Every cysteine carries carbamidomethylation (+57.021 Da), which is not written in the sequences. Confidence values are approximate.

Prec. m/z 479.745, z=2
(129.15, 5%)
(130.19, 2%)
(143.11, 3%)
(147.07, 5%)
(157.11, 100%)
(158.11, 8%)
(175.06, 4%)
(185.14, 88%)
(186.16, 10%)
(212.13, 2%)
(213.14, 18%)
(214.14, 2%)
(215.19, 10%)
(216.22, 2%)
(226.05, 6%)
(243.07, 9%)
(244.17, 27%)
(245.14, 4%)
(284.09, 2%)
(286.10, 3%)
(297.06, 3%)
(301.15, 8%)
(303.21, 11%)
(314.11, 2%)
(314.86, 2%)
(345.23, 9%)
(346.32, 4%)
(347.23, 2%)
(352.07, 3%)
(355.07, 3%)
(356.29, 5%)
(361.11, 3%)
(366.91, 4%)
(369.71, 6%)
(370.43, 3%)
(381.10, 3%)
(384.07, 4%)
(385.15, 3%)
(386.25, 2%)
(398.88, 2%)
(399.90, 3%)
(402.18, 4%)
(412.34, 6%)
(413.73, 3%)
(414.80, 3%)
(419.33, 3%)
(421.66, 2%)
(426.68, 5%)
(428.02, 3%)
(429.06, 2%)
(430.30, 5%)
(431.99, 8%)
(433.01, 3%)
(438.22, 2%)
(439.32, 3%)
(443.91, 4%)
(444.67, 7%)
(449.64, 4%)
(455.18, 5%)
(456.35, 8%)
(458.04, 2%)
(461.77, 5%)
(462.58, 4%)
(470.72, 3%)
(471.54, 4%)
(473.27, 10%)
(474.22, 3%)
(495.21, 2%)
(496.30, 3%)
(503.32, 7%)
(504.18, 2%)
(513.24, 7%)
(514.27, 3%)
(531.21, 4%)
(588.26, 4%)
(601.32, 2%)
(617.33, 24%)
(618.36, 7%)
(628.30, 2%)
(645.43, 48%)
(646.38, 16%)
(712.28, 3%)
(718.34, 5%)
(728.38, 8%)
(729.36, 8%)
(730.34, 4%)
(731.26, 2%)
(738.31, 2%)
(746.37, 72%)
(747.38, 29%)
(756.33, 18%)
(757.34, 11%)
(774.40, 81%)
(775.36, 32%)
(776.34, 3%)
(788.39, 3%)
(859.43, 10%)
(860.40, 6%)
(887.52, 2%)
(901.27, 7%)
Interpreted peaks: y1-H2O (129.15); y1 (147.07); a2 (157.11); b2 (185.14); y2 (244.17); y3 (345.23); y4 (473.27); y4+i (474.22); y5 (588.26); y6-NH3 (628.30); y6 (645.43); y6+i (646.38); y7-H2O (756.33); y7 (774.40); y7+i (775.36); y8 (887.52)
Leading candidate: ALEGDQTPK
Match probability: 99%
Mods: none; Matched intensity: 47%; Backbone bonds with an ion: 8 of 8; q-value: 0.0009; Observed mass: 957.475 Da; Order not fixed by the main ion series: none

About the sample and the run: Proteolytic enzyme: trypsin. Mass spectrometer: Orbitrap Fusion. Fragmentation method: HCD. Fragment tolerance: 0.5 m/z.